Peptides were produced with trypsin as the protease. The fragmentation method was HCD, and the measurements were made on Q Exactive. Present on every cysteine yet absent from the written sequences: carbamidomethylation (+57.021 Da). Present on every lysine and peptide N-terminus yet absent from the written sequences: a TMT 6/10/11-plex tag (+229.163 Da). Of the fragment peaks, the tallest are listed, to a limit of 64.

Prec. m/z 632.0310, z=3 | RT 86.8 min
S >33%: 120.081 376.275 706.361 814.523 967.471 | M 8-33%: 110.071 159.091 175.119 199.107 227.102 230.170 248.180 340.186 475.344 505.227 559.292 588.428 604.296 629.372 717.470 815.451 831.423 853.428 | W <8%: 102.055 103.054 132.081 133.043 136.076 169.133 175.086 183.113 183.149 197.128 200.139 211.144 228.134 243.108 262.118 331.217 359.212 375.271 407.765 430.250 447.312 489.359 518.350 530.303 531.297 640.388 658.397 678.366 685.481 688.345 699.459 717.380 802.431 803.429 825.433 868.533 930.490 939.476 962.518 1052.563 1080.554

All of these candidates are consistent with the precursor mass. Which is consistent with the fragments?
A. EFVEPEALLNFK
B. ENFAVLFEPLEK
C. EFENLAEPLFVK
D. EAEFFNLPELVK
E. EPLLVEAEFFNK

Answer: D
Matches (b and y ions) = 2 for A, 2 for B, 3 for C, 13 for D and 2 for E.

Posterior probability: 99%
Fragment matches:
imm F	120.081
y1	376.275
b4	706.361
y5	814.523
b6	967.471
b3	559.292
PE internal	227.102
y2	475.344
intact tag	230.170
y3	588.428
b5	853.428
PE-CO internal	199.107
y4	717.470
LPE internal	340.186
b1	359.212
y5^2+	407.765
FN internal	262.118
a4	678.366
b2	430.250
a6	939.476
b7	1080.554
a5	825.433
a3	531.297
NL internal	228.134
imm E	102.055
a1	331.217
NL-CO internal	200.139
y4-H2O	699.459
LP-CO internal	183.149
b4-H2O	688.345
LP internal	211.144
a7	1052.563